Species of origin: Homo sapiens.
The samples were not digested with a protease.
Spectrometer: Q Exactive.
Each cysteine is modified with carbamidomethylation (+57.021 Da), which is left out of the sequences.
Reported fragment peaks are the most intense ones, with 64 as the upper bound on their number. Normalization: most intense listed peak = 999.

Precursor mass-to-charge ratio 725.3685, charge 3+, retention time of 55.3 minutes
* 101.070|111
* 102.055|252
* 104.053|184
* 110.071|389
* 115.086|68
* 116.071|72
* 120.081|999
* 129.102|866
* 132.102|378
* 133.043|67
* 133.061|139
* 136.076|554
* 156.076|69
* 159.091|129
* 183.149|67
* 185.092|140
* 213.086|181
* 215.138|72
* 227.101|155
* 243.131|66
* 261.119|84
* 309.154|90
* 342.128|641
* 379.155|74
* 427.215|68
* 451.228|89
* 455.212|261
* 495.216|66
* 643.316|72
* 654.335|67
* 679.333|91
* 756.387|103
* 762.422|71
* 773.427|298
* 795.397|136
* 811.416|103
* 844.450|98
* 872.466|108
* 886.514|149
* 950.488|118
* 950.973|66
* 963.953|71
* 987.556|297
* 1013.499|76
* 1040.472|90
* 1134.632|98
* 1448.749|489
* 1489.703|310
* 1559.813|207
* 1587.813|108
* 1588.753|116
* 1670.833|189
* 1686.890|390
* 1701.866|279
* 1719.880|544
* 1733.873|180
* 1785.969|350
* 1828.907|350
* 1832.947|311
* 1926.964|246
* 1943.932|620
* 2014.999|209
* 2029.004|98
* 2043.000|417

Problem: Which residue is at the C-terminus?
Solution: It is leucine or isoleucine (L/I).

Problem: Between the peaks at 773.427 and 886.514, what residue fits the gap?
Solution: Measured gap 113.087 versus residue mass 113.084: a match to leucine or isoleucine (L/I).

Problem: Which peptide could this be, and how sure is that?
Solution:
  DPELPDKNMFTINRNTGVI - 99%

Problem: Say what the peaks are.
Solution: 132.10 = y1, 773.43 = y7, 886.51 = y8, 987.56 = y9, 1134.63 = y10, 1719.88 = y15, 1832.95 = y16, 213.09 = b2, 342.13 = b3, 455.21 = b4, 795.40 = b7, 1040.47 = b9, 1943.93 = b17, 2043.00 = b18, 1701.87 = y15-H2O, 963.95 = b17-NH3++, 1013.50 = b18-NH3++, 185.09 = a2, 2015.00 = a18, 215.14 = int(TI), 227.10 = int(PE), 102.06 = imm E, 104.05 = imm M, 120.08 = imm F

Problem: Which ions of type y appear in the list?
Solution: y1, y7, y8, y9, y10, y15 and y16.